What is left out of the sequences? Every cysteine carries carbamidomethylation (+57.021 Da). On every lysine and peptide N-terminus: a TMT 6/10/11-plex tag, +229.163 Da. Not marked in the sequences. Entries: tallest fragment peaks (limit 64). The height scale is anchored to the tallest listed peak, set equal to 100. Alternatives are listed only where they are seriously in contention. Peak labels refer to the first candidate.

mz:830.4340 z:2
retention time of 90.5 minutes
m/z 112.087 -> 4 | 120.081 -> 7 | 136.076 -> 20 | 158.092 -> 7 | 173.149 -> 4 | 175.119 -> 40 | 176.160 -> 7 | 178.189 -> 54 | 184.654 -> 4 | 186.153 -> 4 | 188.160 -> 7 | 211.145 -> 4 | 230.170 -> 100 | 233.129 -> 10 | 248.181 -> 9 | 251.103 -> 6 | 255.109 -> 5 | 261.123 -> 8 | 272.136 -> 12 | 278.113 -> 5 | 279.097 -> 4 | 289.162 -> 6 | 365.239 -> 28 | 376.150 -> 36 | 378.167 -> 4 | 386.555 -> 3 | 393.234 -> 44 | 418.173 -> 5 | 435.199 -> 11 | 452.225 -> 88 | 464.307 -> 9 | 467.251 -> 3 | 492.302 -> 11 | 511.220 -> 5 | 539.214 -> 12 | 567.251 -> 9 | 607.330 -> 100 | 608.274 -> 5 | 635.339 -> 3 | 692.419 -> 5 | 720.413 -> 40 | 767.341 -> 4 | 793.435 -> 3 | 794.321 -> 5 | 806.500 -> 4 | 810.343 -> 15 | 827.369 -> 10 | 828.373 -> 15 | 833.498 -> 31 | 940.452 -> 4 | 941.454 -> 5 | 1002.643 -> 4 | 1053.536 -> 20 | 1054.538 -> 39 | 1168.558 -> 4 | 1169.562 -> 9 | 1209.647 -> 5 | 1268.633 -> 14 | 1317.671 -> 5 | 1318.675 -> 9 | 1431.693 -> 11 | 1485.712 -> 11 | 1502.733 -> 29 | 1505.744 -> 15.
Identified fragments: 112.087 = imm. R-NH3, 136.076 = imm. Y, 158.092 = y1-NH3, 175.119 = y1, 211.145 = int(LP), 230.170 = tag ion, 233.129 = int(PY-CO), 251.103 = int(YD-CO), 261.123 = int(PY), 272.136 = y2-NH3, 278.113 = int(YN), 279.097 = int(YD), 289.162 = y2, 365.239 = a1, 376.150 = int(PYD), 393.234 = b1, 435.199 = y3-NH3, 452.225 = y3, 464.307 = a2, 492.302 = b2, 539.214 = int(PYDY), 567.251 = y4, 607.330 = b3, 692.419 = a4, 720.413 = b4, 810.343 = y6-NH3, 827.369 = y6, 833.498 = b5, 940.452 = y7, 1053.536 = y8, 1168.558 = y9
What it could be:
1. YVDILPYDYNR [99%]
Monoisotopic mass: 1658.8507 Da
Share of listed intensity explained: 69%
Protein: Receptor-type tyrosine-protein phosphatase C (PTPRC, P08575)
Organism: Homo sapiens

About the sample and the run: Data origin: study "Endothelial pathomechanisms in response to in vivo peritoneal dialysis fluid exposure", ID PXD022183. This sample is of Homo sapiens origin. Cleavage enzyme: trypsin. For these measurements the instrument was Q Exactive and fragmentation was done by HCD.